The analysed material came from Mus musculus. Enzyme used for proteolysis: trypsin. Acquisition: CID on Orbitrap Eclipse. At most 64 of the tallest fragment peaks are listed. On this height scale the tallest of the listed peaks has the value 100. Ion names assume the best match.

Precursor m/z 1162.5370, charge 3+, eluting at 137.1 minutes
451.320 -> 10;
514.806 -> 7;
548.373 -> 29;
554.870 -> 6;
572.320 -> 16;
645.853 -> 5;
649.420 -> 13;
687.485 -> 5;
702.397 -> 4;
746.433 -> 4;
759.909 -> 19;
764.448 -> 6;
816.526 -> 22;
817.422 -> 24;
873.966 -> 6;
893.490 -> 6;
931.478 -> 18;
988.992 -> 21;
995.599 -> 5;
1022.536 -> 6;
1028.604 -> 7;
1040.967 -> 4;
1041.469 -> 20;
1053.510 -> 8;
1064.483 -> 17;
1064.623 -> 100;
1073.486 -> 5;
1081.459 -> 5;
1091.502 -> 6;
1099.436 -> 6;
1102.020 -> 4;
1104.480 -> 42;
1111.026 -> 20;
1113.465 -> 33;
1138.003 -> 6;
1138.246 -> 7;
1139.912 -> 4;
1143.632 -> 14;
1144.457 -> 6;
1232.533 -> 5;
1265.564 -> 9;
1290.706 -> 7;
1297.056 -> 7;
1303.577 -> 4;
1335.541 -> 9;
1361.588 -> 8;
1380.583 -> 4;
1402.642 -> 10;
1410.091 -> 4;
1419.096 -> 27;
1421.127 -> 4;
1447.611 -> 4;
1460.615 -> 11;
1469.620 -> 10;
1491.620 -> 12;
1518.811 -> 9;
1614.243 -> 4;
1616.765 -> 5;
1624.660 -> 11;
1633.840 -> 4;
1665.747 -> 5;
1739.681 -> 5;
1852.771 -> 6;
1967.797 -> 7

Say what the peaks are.
451.320 (y1) | 548.373 (y2) | 649.420 (y3) | 764.448 (y4) | 893.490 (y5) | 1022.536 (y6) | 1265.564 (y7) | 1380.583 (y8) | 1624.660 (y10) | 1739.681 (y11) | 1852.771 (y12) | 1967.797 (y13) | 1335.541 (y19²⁺) | 687.485 (b3) | 816.526 (b4) | 1028.604 (b6) | 514.806 (b6²⁺) | 1143.632 (b7) | 572.320 (b7²⁺) | 1290.706 (b8) | 645.853 (b8²⁺) | 702.397 (b9²⁺) | 1518.811 (b10) | 759.909 (b10²⁺) | 1633.840 (b11) | 817.422 (b11²⁺) | 873.966 (b12²⁺) | 931.478 (b13²⁺) | 988.992 (b14²⁺) | 1053.510 (b15²⁺) | 1111.026 (b16²⁺) | 1232.533 (b17²⁺) | 1297.056 (b18²⁺) | 1361.588 (b19²⁺) | 1419.096 (b20²⁺) | 1469.620 (b21²⁺) | 746.433 (y4-H2O) | 1491.620 (y9-H2O) | 1447.611 (y21-H2O²⁺) | 1102.020 (b16-H2O²⁺) | 1410.091 (b20-H2O²⁺) | 1460.615 (b21-H2O²⁺)

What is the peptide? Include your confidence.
{"[TMTpro]-RIIEPDDFLDDLDDEDY[Phospho]EEDTPK[TMTpro]": "99%"}

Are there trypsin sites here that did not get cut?
Total missed: 1 (after R1).